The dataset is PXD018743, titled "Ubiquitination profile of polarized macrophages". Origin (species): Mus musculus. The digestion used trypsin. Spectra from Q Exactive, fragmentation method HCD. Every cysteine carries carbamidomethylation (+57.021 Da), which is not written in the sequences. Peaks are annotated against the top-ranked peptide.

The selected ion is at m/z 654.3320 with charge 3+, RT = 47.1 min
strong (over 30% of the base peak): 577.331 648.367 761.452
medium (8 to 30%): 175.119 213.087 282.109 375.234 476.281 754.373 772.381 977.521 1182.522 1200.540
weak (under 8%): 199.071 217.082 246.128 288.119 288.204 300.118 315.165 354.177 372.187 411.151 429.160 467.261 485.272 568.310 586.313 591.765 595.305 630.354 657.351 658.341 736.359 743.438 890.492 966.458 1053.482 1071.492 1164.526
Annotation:
ion	m/z
y1+	175.119
y2+	288.204
y3+	375.234
y4+	476.281
y5+	577.331
y6+	648.367
y7+	761.452
y8+	890.492
y9+	977.521
y11++	595.305
b2+	372.187
b3+	485.272
b4+	586.313
b5+	657.351
b6+	772.381
b9+	1071.492
b10+	1200.540
y6-H2O+	630.354
y7-H2O+	743.438
b2-H2O+	354.177
b3-H2O+	467.261
b4-H2O+	568.310
b6-H2O+	754.373
b8-H2O+	966.458
b9-H2O+	1053.482
b10-H2O+	1182.522
b10-H2O++	591.765
int SE-H2O	199.071
int DP	213.087
int SE	217.082
int PDS-H2O	282.109
int TAD	288.119
int PDS	300.118
int PDSE	429.160
Candidate: EK(gg)LTADPDSEIATTSLR, probability 0.99
Modified residues: a diglycine remnant of ubiquitin on K2 | Calculated mass: 1959.9749 Da | Precursor mass error: -0.4 ppm | Explained intensity: 96% | Backbone bonds with an ion: 14 of 16 | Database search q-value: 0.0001 | Observed mass: 1959.974 Da | Order taken from the database: E1-K2, P7-D8